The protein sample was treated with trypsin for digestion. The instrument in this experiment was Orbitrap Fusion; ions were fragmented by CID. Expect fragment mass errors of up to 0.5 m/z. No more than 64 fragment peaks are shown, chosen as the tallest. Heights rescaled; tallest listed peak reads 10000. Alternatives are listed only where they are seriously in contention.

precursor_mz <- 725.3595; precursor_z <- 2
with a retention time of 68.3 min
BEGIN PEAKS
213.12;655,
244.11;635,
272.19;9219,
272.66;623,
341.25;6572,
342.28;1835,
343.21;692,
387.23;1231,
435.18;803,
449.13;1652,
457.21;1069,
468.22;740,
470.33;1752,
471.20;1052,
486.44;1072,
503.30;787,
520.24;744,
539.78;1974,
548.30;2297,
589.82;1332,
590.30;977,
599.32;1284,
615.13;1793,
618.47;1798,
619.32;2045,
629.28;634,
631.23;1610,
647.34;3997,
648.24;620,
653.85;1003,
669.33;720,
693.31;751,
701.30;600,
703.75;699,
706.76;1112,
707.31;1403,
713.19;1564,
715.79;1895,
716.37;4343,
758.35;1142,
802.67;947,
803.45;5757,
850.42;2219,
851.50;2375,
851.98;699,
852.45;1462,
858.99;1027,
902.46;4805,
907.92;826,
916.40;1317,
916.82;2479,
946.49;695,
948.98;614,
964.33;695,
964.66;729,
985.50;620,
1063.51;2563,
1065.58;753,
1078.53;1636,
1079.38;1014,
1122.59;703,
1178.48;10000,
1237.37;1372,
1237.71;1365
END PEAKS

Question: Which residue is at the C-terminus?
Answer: R = arginine.

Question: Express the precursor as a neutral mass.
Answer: First m/z − 1.00728, then × 2: 1448.704 Da.

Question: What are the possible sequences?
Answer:
1) LVDGYVSTEVDPR - almost certain

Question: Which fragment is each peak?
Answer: 213.12 = b2, 272.19 = y2, 387.23 = y3, 468.22 = y4-H2O, 520.24 = a5, 548.30 = b5, 619.32 = y11^2+ or a6, 629.28 = b6-H2O, 647.34 = b6, 648.24 = b6 13C, 803.45 = y7, 902.46 = y8, 946.49 = b9-H2O, 964.66 = b9, 1063.51 = b10, 1065.58 = y9, 1122.59 = y10, 1178.48 = b11, 1237.71 = y11

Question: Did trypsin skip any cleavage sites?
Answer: No, none.

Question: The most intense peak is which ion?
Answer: At m/z 1178.48 the ion is b11, which denotes the first 11 residues (LVDGYVSTEVD), charge 1+.